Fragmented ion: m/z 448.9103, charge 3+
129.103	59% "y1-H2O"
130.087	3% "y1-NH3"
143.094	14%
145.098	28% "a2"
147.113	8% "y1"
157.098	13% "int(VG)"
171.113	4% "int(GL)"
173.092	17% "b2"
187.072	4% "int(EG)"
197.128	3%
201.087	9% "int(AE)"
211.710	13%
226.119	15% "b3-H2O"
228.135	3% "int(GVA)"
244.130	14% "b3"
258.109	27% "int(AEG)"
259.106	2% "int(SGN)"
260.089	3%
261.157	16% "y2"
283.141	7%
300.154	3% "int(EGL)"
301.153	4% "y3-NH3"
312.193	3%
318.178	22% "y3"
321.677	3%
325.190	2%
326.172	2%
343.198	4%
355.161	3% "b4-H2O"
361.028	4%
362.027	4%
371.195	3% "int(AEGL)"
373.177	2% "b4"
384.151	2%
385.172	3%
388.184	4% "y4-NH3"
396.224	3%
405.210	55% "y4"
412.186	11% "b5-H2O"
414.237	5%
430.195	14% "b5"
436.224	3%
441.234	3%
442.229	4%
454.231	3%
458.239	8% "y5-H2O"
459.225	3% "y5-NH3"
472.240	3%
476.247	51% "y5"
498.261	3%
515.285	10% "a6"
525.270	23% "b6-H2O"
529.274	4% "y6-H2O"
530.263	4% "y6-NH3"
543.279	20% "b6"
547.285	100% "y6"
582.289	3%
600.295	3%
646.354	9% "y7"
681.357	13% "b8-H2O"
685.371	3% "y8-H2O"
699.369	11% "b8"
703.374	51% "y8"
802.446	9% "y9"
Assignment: TAAEGLVGVAASGNK
Certainty: 0.99
Calculated mass: 1343.7045 Da
Share of listed intensity explained: 87%
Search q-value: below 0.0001
Source protein: Elongation factor Ts (tsf, Q57CX8)
Location: 55-69
Organism: Brucella abortus
Observed mass: 1343.709 Da
Order not fixed by the main ion series: T1-A2

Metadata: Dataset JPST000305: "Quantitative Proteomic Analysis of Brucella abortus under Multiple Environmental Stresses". Biological source: Brucella abortus. Recorded for this sample: strain: 104-M; material: cells. Protein digestion was performed with trypsin. Spectra from Q Exactive.